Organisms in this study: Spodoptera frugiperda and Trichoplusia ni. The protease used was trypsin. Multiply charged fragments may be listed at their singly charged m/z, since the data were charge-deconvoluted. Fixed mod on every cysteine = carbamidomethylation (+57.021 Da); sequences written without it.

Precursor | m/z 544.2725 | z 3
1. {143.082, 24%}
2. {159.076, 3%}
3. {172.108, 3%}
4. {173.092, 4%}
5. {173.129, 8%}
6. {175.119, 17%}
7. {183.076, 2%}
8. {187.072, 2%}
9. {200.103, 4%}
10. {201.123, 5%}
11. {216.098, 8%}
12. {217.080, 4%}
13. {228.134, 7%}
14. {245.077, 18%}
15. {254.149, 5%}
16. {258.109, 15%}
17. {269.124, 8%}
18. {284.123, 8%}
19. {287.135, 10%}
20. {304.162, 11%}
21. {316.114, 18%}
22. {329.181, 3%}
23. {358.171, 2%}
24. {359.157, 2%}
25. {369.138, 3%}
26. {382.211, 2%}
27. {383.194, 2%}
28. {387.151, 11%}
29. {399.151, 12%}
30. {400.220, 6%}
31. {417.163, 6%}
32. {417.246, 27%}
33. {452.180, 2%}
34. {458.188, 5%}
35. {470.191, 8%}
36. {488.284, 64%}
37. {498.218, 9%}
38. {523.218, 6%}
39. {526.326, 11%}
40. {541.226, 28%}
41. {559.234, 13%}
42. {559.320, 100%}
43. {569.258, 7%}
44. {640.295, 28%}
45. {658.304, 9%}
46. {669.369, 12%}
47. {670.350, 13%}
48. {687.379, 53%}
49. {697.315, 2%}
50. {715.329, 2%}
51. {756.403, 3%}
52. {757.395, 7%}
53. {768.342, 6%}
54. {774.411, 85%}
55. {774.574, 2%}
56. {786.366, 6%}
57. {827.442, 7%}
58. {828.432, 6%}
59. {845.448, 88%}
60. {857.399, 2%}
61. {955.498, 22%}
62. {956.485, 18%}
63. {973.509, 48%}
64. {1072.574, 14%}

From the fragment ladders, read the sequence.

Charge 3+ and m/z 544.2725 put the neutral mass of the precursor at 1629.796 Da.

y series read C-terminus first; origin at water plus a proton (19.018):
y1 175.119: +156.101 = R
y2 304.162: +129.043 = E
y3 417.246: +113.084 = L/I
y4 488.284: +71.038 = A
y5 559.320: +71.036 = A
y6 687.379: +128.059 = Q
y7 774.411: +87.032 = S
y8 845.448: +71.037 = A
y9 973.509: +128.061 = Q
y10 1072.574: +99.065 = V
MH+ exceeds the last y ion by 558.23, corresponding to residues not identified by this step

With a proton (1.007) as the starting point, the b ladder from the N-terminus reads:
b2 143.082: +142.075 = tentatively A + A
b3 258.109: +115.027 = D
b4 387.151: +129.042 = E
b5 458.188: +71.037 = A
b6 559.234: +101.046 = T
b7 658.304: +99.070 = V
b8 786.366: +128.062 = Q
b9 857.399: +71.033 = A

Combined: [142.075]DEATVQASQAALER. These steps give only the mass of each gap. Leu and Ile weigh the same, so both are written L.

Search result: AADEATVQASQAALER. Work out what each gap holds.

142.075: AA, 142.074 by calculation
Calculated mass 1629.796 Da; observed 1629.796 Da.

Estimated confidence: high, 99%
Explained peaks: y1 = 175.119, y2 = 304.162, y3 = 417.246, y4 = 488.284, y5 = 559.320, y6 = 687.379, y7 = 774.411, y8 = 845.448, y9 = 973.509, y10 = 1072.574, b2 = 143.082, b3 = 258.109, b4 = 387.151, b5 = 458.188, b6 = 559.234, b7 = 658.304, b8 = 786.366, b9 = 857.399, y2-17 = 287.135, y3-17 = 400.220, y6-18 = 669.369, y6-17 = 670.350, y7-18 = 756.403, y8-18 = 827.442, y9-18 = 955.498, y9-17 = 956.485, b4-18 = 369.138, b6-18 = 541.226, b7-18 = 640.295, a4 = 359.157, internal-AS = 159.076, internal-QA-28 = 172.108, internal-AT = 173.092, internal-TV-28 = 173.129, internal-AD = 187.072, internal-QA = 200.103, internal-TV = 201.123, internal-SQ = 216.098, internal-DE-28 = 217.080, internal-VQ = 228.134, internal-DE = 245.077, internal-ADE = 316.114, internal-TVQ = 329.181, internal-ASQA = 358.171, internal-DEAT = 417.163